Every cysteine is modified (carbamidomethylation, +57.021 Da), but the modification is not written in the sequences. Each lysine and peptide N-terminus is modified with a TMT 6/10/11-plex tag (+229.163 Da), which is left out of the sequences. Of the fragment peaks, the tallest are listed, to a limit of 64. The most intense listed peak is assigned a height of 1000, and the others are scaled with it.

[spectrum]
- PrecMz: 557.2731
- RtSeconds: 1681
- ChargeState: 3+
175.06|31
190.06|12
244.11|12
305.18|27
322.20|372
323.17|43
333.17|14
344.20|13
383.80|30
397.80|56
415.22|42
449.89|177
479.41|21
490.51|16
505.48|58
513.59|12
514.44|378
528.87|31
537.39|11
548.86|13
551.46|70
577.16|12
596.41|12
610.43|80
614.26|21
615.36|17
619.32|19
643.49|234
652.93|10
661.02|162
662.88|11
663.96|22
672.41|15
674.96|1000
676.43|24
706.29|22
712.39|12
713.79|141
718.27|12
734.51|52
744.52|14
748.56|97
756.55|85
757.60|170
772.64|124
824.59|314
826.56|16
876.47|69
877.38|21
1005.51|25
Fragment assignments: {"175.06": "y1", "305.18": "y2-17", "322.20": "y2", "397.80": "b5(2+)", "415.22": "b2", "479.41": "b6(2+)", "505.48": "y7-18(2+)", "514.44": "y7(2+) or b3", "528.87": "b7(2+)", "551.46": "p-18(3+)", "610.43": "b8(2+)", "614.26": "y4", "643.49": "b4", "663.96": "y10(2+)", "674.96": "b9(2+)", "748.56": "b10(2+)", "876.47": "y6", "877.38": "y6 isotope"}
Likeliest peptide: NAVEEYVYEFR with a sodium ion in place of a proton (+21.982 Da) (unlocalised)
Assignment confidence: 90%

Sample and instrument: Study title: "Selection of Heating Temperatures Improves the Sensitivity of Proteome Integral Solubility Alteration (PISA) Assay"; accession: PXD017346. The biological material was derived from Homo sapiens. Sample conditions: material: cell line lysate. Proteolytic enzyme: trypsin. Precursors were fragmented using CID; instrument: Orbitrap Fusion. Fragments were measured at unit resolution, so match them within 0.5 m/z.